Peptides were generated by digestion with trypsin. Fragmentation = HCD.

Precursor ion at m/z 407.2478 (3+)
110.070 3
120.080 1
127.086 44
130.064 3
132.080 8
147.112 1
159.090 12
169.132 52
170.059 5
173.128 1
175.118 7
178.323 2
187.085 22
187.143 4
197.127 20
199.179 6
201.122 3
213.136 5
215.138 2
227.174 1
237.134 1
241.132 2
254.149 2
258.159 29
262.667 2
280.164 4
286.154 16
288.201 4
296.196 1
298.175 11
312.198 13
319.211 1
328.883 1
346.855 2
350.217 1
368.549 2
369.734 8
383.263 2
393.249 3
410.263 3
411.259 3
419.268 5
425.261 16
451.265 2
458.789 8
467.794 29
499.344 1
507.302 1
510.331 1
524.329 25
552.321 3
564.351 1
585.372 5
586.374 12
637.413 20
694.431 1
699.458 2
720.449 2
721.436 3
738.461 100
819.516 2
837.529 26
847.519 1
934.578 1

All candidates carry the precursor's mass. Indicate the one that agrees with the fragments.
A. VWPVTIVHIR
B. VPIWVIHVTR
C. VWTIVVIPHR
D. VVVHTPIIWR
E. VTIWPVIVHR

The answer is VWPVTIVHIR, option A. For the b and y ions, the match counts are 15 for A, 2 for B, 5 for C, 1 for D and 6 for E.

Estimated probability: 99%
Fragment matches: {"110.070": "imm H", "159.090": "imm W", "169.132": "int. PV-28", "173.128": "int. VT-28", "175.118": "y1", "187.143": "int. TI-28", "197.127": "int. PV", "201.122": "int. VT", "213.136": "y3^2", "215.138": "int. TI", "237.134": "int. VH", "258.159": "a2", "262.667": "y4^2", "280.164": "int. PVT-18", "286.154": "b2", "288.201": "y2", "298.175": "int. PVT", "312.198": "y8^3", "319.211": "y5^2", "350.217": "int. IVH", "369.734": "y6^2", "410.263": "y7-18^2", "411.259": "int. PVTI", "419.268": "y7^2", "425.261": "y3", "451.265": "int. TIVH", "458.789": "y8-18^2", "467.794": "y8^2", "507.302": "y4-17", "510.331": "int. PVTIV", "524.329": "y4", "552.321": "y9-17^2", "637.413": "y5", "720.449": "y6-18", "721.436": "y6-17", "738.461": "y6", "819.516": "y7-18", "837.529": "y7", "934.578": "y8"}